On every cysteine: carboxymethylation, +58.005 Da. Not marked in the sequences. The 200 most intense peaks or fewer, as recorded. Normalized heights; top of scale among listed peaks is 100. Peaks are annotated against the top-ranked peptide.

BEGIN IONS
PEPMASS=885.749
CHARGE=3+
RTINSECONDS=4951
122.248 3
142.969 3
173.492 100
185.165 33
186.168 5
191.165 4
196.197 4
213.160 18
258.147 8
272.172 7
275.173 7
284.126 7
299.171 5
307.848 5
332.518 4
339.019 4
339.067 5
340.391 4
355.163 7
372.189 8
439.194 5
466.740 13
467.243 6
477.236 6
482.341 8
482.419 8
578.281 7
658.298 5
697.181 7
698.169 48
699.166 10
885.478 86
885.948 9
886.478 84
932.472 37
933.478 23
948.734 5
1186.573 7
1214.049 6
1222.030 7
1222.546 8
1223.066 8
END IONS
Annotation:
275.173: y2 +QK
477.236: y4 +SD
578.281: y5 +T
932.472: y9
466.740: y9 2+
213.160: b2 +LV
258.147: y2-NH3
372.189: y3-H2O
185.165: a2
299.171: int(GQI)
186.168: a2 M+1
467.243: y9 2+ M+1
933.478: y9 M+1
Possible sequences:
1) LVCSGENDNHGQIANLPSAVTSDQK, probability 60%
2) something else, probability 40%
Precursor neutral mass: 2654.225 Da

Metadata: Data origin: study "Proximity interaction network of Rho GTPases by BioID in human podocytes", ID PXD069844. The sample under study is from Homo sapiens. BioID proximity labelling in immortalized human podocytes with BirA-tagged RhoA, Rac1 and Cdc42 baits. Baits cover wild-type, nucleotide-free and constitutively active forms to map interactors of each nucleotide state. Conditions of this sample: material: immortalized podocytes, streptavidin pulldown; treatment: BioID bait Cdc42; genotype: wild type. The sample was digested using trypsin. Spectra were acquired on Orbitrap Fusion.